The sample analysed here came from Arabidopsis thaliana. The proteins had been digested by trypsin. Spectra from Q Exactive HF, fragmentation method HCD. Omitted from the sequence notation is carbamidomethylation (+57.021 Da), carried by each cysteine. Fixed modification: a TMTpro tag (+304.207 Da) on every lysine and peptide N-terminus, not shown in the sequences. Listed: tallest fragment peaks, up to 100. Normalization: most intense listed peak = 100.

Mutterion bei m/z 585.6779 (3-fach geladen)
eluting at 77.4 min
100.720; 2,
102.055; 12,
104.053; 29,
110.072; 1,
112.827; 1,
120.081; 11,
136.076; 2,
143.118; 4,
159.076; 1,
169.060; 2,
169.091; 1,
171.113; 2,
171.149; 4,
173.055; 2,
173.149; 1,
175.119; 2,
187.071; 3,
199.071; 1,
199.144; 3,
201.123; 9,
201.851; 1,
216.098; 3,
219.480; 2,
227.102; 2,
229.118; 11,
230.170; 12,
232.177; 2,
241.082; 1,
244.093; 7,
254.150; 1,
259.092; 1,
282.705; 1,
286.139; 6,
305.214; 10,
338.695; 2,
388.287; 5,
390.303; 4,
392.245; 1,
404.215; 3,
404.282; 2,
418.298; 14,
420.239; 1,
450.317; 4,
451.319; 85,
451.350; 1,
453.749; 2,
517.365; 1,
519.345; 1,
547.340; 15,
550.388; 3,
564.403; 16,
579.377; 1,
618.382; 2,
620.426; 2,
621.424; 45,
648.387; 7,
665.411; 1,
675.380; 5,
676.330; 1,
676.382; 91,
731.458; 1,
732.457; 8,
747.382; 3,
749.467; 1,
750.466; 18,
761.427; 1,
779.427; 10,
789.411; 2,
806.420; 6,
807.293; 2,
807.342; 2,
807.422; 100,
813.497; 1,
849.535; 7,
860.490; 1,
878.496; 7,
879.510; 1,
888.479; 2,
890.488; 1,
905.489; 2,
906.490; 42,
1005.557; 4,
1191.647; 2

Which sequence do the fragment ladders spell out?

The precursor has m/z 585.6779 and charge 3+, which gives a neutral mass of 1754.012 Da.

y ladder from the C-terminus, baseline water + proton = 19.018:
y1 451.319: +432.301 = K(+304.21)
y2 564.403: +113.084 = L/I
y3 621.424: +57.021 = G
y4 750.466: +129.042 = E
y5 849.535: +99.069 = V
From the end of the y ladder to the whole peptide (MH+): 905.48 = unidentified residues

In the b series, reading runs from the N-terminus and begins at a proton (1.007):
b1 418.298: +417.291 = L/I with the terminal +304.21
b2 547.340: +129.042 = E
b3 676.382: +129.042 = E
b4 807.422: +131.040 = M
b5 906.490: +99.068 = V
b6 1005.557: +99.067 = V

Peptide: LEEMVVEGLK | calculated mass: 1754.015 Da. The ladders do not distinguish L from I.

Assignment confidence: secure
Interpreted peaks: 807.42 = b(4) | 676.38 = b(3) | 451.32 = y(1) | 621.42 = y(3) | 906.49 = b(5) | 104.05 = Imm-M | 750.47 = y(4) | 564.40 = y(2) | 547.34 = b(2) | 418.30 = b(1) | 102.06 = Imm-E | 229.12 = int VE | 779.43 = a(4) | 305.21 = intact tag | 201.12 = int VE-CO | 732.46 = y(4)-H2O | 878.50 = a(5) | 849.54 = y(5) | 648.39 = a(3) | 286.14 = int VEG | 1005.56 = b(6) | 143.12 = int GL-CO | 390.30 = a(1) | 171.15 = int VV-CO | 187.07 = int EG | 199.14 = int VV | 169.06 = int EG-H2O | 789.41 = b(4)-H2O | 888.48 = b(5)-H2O | 171.11 = int GL | 259.09 = int EE | 241.08 = int EE-H2O | 519.35 = a(2) | 282.71 = y(2)++ | 159.08 = int EG-CO